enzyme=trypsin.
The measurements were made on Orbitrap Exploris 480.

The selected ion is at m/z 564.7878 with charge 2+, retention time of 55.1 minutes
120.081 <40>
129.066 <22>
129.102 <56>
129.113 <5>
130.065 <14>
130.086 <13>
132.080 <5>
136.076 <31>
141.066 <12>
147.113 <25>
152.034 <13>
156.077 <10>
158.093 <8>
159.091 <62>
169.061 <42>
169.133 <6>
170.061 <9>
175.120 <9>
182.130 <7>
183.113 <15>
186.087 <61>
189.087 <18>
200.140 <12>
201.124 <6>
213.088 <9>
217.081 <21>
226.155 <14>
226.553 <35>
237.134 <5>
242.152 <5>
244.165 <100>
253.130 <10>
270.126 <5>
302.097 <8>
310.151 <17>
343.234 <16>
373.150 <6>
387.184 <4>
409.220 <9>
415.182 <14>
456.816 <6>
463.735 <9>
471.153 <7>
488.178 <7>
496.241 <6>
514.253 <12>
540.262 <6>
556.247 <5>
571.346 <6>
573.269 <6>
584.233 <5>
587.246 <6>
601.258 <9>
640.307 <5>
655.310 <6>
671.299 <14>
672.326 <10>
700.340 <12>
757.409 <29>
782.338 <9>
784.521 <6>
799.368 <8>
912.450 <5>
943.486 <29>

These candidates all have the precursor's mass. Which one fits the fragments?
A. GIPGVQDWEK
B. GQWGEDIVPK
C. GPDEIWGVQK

Answer: B
b and y ion matches: 1 for A, 7 for B and 1 for C.

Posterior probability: 99%
Peak annotations:
m/z 129.102: y1-H2O
m/z 130.086: y1-NH3
m/z 147.113: y1
m/z 158.093: a2
m/z 159.091: imm. W
m/z 169.061: b2-NH3
m/z 186.087: b2
m/z 226.155: y2-H2O
m/z 244.165: y2
m/z 302.097: internal-GED
m/z 343.234: y3
m/z 373.150: internal-WGE
m/z 415.182: internal-GEDI
m/z 463.735: y8-NH3^2
m/z 488.178: internal-WGED
m/z 571.346: y5
m/z 757.409: y7
m/z 943.486: y8